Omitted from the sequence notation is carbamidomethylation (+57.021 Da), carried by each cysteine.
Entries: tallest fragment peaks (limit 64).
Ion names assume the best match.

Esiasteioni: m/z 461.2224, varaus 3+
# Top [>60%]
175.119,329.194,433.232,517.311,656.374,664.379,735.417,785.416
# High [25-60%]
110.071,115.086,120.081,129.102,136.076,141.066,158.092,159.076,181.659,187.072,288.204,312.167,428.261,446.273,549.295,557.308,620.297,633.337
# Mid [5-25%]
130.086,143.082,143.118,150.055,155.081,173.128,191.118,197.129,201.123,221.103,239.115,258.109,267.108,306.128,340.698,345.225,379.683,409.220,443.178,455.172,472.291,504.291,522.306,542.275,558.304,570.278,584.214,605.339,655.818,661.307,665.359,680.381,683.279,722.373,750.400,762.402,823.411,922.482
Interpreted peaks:
- 175.119: y(1)
- 329.194: y(3)
- 428.261: y(4)
- 557.308: y(5)
- 656.374: y(6)
- 785.416: y(7)
- 922.482: y(8)
- 620.297: y(11)(2+)
- 655.818: y(12)(2+)
- 143.082: b(2)
- 158.092: y(1)-17
- 312.167: y(3)-17
- 115.086: a(2)
- 455.172: int GMEH
- 110.071: imm H
Possible sequences:
1) AAGMEHEVEVPGR | 99%
Mass error: -0.2 ppm
Matched intensity: 34%
Bonds covered: 9 of 12
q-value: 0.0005
Protein match: Uncharacterized glycosyl hydrolase Rv3401 (Rv3401, P9WN13)
Position in protein: 221-233
Taxon: Mycobacterium tuberculosis
Measured neutral mass: 1380.645 Da
Stretches of unproven order: G3-E5, P11-G12

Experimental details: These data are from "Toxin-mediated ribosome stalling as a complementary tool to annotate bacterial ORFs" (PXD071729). The sample under study is from Mycobacterium tuberculosis H37Rv. Digested with trypsin. Measurements were performed with Orbitrap Eclipse as the instrument.